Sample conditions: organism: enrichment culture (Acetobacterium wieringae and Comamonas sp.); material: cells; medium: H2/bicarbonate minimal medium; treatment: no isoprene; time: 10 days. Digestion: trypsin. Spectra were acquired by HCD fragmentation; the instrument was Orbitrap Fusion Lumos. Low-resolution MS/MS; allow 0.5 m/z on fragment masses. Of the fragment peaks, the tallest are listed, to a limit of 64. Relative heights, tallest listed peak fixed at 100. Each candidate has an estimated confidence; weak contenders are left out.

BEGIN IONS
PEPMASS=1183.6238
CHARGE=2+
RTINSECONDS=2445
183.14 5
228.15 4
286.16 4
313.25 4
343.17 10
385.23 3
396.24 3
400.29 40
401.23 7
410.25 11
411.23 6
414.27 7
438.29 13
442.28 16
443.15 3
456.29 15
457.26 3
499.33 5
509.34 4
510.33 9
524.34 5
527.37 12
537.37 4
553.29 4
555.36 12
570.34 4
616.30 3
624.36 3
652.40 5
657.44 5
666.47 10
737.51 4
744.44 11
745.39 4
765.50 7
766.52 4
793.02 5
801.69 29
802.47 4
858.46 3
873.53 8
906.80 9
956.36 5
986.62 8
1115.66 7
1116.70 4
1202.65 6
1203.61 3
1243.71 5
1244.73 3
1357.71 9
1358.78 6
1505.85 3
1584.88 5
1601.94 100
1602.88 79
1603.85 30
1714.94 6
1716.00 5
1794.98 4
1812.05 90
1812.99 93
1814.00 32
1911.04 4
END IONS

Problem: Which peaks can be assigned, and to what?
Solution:
y3: 400.29
y4: 499.33
y5: 570.34
y6: 657.44
y7: 744.44
y8: 873.53
y9: 986.62
y10: 1115.66
y11: 1243.71
y12: 1357.71
y14: 1601.94
y14^2+: 801.69
y15: 1714.94
y16: 1812.05
y16^2+: 906.80
y17: 1911.04
b3: 228.15
b5: 456.29
b6: 555.36
b7: 652.40
b8: 765.50
y2-17: 286.16
y5-17: 553.29
y14-17: 1584.88
y16-17: 1794.98
b5-18: 438.29
b6-18: 537.37
a4: 313.25
a6: 527.37
a7: 624.36
a8: 737.51
y3 13C: 401.23
b5 13C: 457.26
y7 13C: 745.39
b8 13C: 766.52
y10 13C: 1116.70
y11 13C: 1244.73
y12 13C: 1358.78
y14 13C: 1602.88
y15 13C: 1716.00
y16 13C: 1812.99

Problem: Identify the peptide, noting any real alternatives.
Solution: LGGLDVPIPFNQELESSAVPQR (very high)

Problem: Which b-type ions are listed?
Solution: b3, b5, b6, b7 and b8.